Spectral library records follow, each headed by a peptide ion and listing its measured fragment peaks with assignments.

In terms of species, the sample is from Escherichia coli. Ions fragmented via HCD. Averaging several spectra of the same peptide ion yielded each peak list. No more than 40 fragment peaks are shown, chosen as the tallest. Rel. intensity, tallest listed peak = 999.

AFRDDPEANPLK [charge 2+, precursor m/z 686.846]
129.102 | 263 "y1-H2O"
130.086 | 158 "y1-NH3"
136.075 | 69
147.113 | 390 "y1"
175.119 | 187
183.149 | 167 "PL-CO internal"
211.144 | 104 "PL internal"
239.095 | 70
244.165 | 681
260.197 | 70 "y2"
288.202 | 78
312.155 | 212
330.166 | 279
355.069 | 85
357.068 | 95
357.249 | 550 "y3"
359.027 | 134
361.026 | 179
416.185 | 73 "b7^2"
429.087 | 71
431.086 | 139
442.777 | 78
451.702 | 84 "b8^2"
458.307 | 217
508.724 | 202 "b9^2"
542.331 | 80 "y5"
605.267 | 696 "b5"
669.382 | 81
670.355 | 191
678.339 | 69 "precursor-NH3^2"
768.423 | 319 "y7"
808.413 | 71
831.360 | 207 "b7"
832.375 | 82 "b7 isotope"
902.399 | 230 "b8"
988.448 | 96 "a9"
999.421 | 76 "b9-NH3"
1016.441 | 999 "b9"
1198.584 | 97 "a11"
1226.580 | 136 "b11"
ID confidence: 0.99